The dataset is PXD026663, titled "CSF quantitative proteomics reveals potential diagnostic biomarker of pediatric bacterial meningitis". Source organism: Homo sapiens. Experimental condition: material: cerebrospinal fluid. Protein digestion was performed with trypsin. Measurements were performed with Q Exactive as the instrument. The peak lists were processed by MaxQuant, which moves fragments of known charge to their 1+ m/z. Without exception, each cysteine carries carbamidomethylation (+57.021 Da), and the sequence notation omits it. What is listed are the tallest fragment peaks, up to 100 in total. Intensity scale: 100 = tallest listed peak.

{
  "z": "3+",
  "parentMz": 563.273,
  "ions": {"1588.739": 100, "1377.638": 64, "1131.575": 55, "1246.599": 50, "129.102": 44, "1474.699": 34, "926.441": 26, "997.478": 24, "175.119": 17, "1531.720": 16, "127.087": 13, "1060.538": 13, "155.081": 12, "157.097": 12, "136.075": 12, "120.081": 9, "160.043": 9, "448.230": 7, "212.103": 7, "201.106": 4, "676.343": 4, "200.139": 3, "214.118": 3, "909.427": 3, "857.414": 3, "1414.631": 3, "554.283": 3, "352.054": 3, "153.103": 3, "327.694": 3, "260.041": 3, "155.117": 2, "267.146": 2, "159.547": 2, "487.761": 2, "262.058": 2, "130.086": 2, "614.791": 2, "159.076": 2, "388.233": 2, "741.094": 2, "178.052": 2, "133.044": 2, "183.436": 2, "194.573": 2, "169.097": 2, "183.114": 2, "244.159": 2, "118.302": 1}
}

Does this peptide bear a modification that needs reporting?
None.

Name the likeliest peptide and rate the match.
{"VGGPMDASVEEEGVRR": "secure, 99%"}

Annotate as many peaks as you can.
y_15	1588.739
y_12	1377.638
y_10	1131.575
y_11	1246.599
a_2	129.102
y_13	1474.699
y_1	175.119
y_14	1531.720
int. GP-28	127.087
y_9	1060.538
int. GP	155.081
b_2	157.097
int. GGP	212.103
b_3	214.118
y_7-17	857.414
y_11-18(2+)	614.791
int. AS	159.076
y_4(2+)	244.159

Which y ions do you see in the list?
y1, y4, y9, y10, y11, y12, y13, y14 and y15.

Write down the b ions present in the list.
b2 and b3.

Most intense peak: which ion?
m/z 1588.739: y_15, the last 15 residues (GGPMDASVEEEGVRR), charge 1+.